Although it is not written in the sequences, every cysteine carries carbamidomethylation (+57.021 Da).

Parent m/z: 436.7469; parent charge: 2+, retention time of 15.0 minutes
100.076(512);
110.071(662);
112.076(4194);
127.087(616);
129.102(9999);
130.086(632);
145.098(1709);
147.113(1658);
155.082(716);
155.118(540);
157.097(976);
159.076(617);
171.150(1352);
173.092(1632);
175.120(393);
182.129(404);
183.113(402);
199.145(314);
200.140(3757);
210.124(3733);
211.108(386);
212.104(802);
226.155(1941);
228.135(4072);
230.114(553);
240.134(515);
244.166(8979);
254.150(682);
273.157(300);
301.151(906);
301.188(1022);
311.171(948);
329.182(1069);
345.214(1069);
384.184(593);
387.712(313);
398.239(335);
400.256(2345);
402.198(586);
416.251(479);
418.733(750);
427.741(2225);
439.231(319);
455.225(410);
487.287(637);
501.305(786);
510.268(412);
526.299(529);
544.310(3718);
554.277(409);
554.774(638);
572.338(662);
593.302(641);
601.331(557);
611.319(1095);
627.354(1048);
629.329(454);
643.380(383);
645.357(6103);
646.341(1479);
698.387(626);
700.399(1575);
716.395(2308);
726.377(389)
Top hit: (+27.99)-KATGAATPK, 80% or K(+27.99)ATGAATPK, 5%
The doubt is over which residue is modified.
Neutral mass: 871.479 Da
Peak identities (first sequence):
100.076(512) <unassigned>;
110.071(662) <unassigned>;
112.076(4194) <unassigned>;
127.087(616) <unassigned>;
129.102(9999) <a1>;
130.086(632) <y1-NH3>;
145.098(1709) <int(AT-CO)>;
147.113(1658) <y1>;
155.082(716) <int(AT-H2O)>;
155.118(540) <unassigned>;
157.097(976) <b1>;
159.076(617) <int(TG)>;
171.150(1352) <unassigned>;
173.092(1632) <int(AT)>;
175.120(393) <unassigned>;
182.129(404) <unassigned>;
183.113(402) <unassigned>;
199.145(314) <unassigned>;
200.140(3757) <a2>;
210.124(3733) <b2-H2O>;
211.108(386) <b2-NH3>;
212.104(802) <int(ATG-H2O)>;
226.155(1941) <y2-H2O>;
228.135(4072) <b2>;
230.114(553) <int(ATG)>;
240.134(515) <unassigned>;
244.166(8979) <y2>;
254.150(682) <unassigned>;
273.157(300) <unassigned>;
301.151(906) <int(ATGA)>;
301.188(1022) <a3>;
311.171(948) <b3-H2O>;
329.182(1069) <b3>;
345.214(1069) <y3>;
384.184(593) <unassigned>;
387.712(313) <unassigned>;
398.239(335) <y4-H2O>;
400.256(2345) <unassigned>;
402.198(586) <unassigned>;
416.251(479) <y4>;
418.733(750) <unassigned>;
427.741(2225) <prec-H2O²⁺>;
439.231(319) <b5-H2O>;
455.225(410) <unassigned>;
487.287(637) <y5>;
501.305(786) <unassigned>;
510.268(412) <b6-H2O>;
526.299(529) <y6-H2O>;
544.310(3718) <y6>;
554.277(409) <unassigned>;
554.774(638) <unassigned>;
572.338(662) <unassigned>;
593.302(641) <unassigned>;
601.331(557) <a7>;
611.319(1095) <b7-H2O>;
627.354(1048) <unassigned>;
629.329(454) <b7>;
643.380(383) <unassigned>;
645.357(6103) <y7>;
646.341(1479) <unassigned>;
698.387(626) <y8-H2O>;
700.399(1575) <unassigned>;
716.395(2308) <y8>;
726.377(389) <b8>

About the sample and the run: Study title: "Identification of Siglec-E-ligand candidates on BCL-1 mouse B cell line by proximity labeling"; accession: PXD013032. Material from Mus musculus was analysed. Recorded for this sample: strain: BCL-1; material: B cell line cells; treatment: Siglec-E-Fc bait; extract: streptavidin-enriched biotinylated proteins; fraction: gel area 5. The protease here was trypsin. Acquisition: HCD on Orbitrap Fusion.